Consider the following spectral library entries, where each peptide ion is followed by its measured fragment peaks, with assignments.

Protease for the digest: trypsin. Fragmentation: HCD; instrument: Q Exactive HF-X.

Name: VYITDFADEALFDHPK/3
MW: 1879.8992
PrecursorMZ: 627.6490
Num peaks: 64
110.073 7 imm(H)
120.083 38 imm(F)
129.104 12 y1-H2O
136.077 100 imm(Y)
141.104 24
145.099 10
147.115 9 y1
159.094 14
169.136 19
183.152 12
187.091 7
187.146 13 int. IT-CO
197.131 15 int. IT-H2O
211.147 15
215.142 12 int. IT
217.084 12 int. TD
230.116 7
235.147 99 a2
244.169 40 y2
249.163 17
261.159 10
263.142 52 b2
272.180 15
300.176 15
300.948 8
330.170 10 int. ITD
364.155 12 int. TDF
381.230 16 y3
384.139 14
386.216 32
389.219 7
399.207 10
413.205 10
448.726 15
496.258 11 y4
497.218 12 int. FDHP
511.271 10
575.301 28
643.328 34 y5
645.320 13 y11++
674.371 9
694.309 8
712.316 22
752.380 8
753.366 30 y13++
754.382 18
756.415 23 y6
771.424 94
809.900 12 y14++
825.404 35
827.448 24 y7
870.496 12
896.440 55
913.498 7
952.499 12
953.499 39
956.494 15 y8
983.582 7
1009.526 18
1071.526 26 y9
1080.570 10
1142.560 22 y10
1289.640 7 y11
1404.651 8 y12
ID confidence: 0.99

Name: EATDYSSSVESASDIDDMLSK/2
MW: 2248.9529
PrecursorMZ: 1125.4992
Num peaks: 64
129.104 9 y1-H2O
136.077 25 imm(Y)
147.115 13 y1
173.094 10 a2
183.078 8 b2-H2O
201.089 18 b2
217.085 16 int. TD
227.178 8
234.148 47 y2
251.106 11 int. YS
284.127 17 b3-H2O
288.123 14 int. ATD
300.936 9
319.132 8
335.139 8
347.233 28 y3
353.149 8
380.150 13 int. TDY
381.145 22
399.156 53 b4-H2O
409.213 10
417.167 32 b4
451.189 8 int. ATDY
459.170 8
478.276 28 y4
486.188 11
534.226 21
535.216 12
552.237 25 a5
562.221 40 b5-H2O
580.232 31 b5
585.256 9
588.203 13
593.303 30 y5
606.213 12
631.244 15
649.254 38 b6-H2O
667.266 17 b6
708.332 45 y6
718.276 13
719.289 11
736.283 11 b7-H2O
754.294 8 b7
805.309 16
821.419 25 y7
823.311 14
841.331 9 b8
904.381 19
922.390 18 b9-H2O
936.446 24 y8
940.401 9 b9
1023.478 64 y9
1069.450 9 b10
1094.516 41 y10
1127.505 79
1181.549 80 y11
1270.589 9
1292.581 18 y12-H2O
1310.594 100 y12
1409.663 35 y13
1496.701 36 y14
1583.729 36 y15
1670.763 38 y16
1682.791 8
ID confidence: 0.99

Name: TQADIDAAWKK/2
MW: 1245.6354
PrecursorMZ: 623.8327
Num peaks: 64
119.083 31
126.057 14
129.104 17 y1-H2O
130.088 7 y1-NH3
136.078 8
138.057 100
144.067 23
147.115 17 y1
168.068 23
175.121 8
186.078 16
189.089 6
195.079 15
201.128 5
212.106 9 b2-H2O
215.142 18
216.138 11
217.085 12
227.069 5
230.117 51 b2
275.211 6 y2
296.199 6
301.150 10
310.180 10
312.158 12
329.127 9
360.232 5
385.652 7
412.665 5
416.186 6 b4
421.664 58
439.227 5
459.755 11
461.295 6 y3
493.246 8
493.745 9
496.198 6
501.754 9
502.257 22
514.217 6
516.299 11
564.307 5 y10-H2O++
564.798 7 y10-NH3++
567.237 6
585.245 33
597.312 10
603.365 13 y5
614.821 5
615.330 7
639.265 12
657.272 87
702.421 7
718.398 12 y6
760.383 8
817.448 11
831.476 10 y7
842.344 5
918.502 27
946.511 15 y8
974.522 6
1002.498 6
1003.493 13
1017.549 49 y9
1031.596 5
ID confidence: 0.99